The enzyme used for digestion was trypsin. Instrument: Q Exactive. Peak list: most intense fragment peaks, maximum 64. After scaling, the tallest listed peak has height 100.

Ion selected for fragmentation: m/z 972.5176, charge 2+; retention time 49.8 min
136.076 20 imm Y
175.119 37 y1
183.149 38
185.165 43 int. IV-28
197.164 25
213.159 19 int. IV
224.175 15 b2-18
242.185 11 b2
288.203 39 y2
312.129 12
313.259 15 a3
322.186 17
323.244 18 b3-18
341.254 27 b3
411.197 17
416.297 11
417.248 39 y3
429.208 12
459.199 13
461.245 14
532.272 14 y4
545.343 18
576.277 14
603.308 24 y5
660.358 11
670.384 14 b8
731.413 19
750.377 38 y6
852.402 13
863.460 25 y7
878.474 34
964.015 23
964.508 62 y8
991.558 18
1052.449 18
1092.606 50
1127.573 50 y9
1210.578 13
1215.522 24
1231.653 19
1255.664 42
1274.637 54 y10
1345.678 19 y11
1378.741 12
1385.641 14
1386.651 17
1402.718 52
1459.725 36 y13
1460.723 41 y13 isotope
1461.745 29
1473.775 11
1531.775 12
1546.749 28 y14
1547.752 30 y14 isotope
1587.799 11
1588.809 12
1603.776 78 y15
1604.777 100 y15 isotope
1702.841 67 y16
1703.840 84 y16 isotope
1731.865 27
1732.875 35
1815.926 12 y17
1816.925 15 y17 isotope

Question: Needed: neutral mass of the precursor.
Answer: 1943.021 Da, calculated as (m/z − 1.00728) × 2.

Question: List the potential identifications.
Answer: KIVGSGGAFYTLFADEIR
Confidence: 99%

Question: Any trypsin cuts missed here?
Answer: 1 (after K1).

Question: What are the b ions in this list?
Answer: b2, b3 and b8.